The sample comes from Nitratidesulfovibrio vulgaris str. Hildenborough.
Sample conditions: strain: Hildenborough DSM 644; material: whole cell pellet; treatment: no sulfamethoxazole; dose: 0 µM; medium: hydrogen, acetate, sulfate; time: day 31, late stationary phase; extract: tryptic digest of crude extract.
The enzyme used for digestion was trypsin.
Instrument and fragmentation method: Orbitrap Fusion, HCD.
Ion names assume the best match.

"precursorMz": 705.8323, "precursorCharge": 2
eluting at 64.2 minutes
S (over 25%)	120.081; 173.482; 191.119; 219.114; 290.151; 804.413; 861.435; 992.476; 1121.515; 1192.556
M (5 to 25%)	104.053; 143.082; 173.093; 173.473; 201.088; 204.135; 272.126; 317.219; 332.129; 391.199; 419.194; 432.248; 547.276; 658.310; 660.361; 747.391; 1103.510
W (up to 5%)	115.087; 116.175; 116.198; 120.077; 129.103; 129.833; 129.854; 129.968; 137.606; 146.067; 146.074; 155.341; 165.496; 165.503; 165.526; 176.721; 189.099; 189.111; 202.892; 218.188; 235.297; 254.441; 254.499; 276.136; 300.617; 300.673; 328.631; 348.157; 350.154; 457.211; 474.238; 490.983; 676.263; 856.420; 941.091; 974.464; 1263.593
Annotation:
* 204.14 = y2
* 317.22 = y3
* 432.25 = y4
* 547.28 = y5
* 660.36 = y6
* 747.39 = y7
* 804.41 = y8
* 861.44 = y9
* 992.48 = y10
* 1121.52 = y11
* 1192.56 = y12
* 1263.59 = y13
* 219.11 = b2
* 290.15 = b3
* 419.19 = b4
* 129.10 = y1-H2O
* 974.46 = y10-H2O
* 1103.51 = y11-H2O
* 191.12 = a2
* 391.20 = a4
* 115.09 = int AA-CO
* 143.08 = int AA
* 173.09 = int AE-CO
* 201.09 = int AE
* 272.13 = int AAE
* 332.13 = int AEM
* 104.05 = imm. M
* 120.08 = imm. F
Assignment: FAAEMGGSLDDLGK - high, 99%
Mods: none; Theoretical neutral mass: 1409.6497 Da; Bond coverage: 12 of 13; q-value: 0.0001; Species: Nitratidesulfovibrio vulgaris; Precursor neutral mass: 1409.650 Da; Order not fixed by the main ion series: G13-K14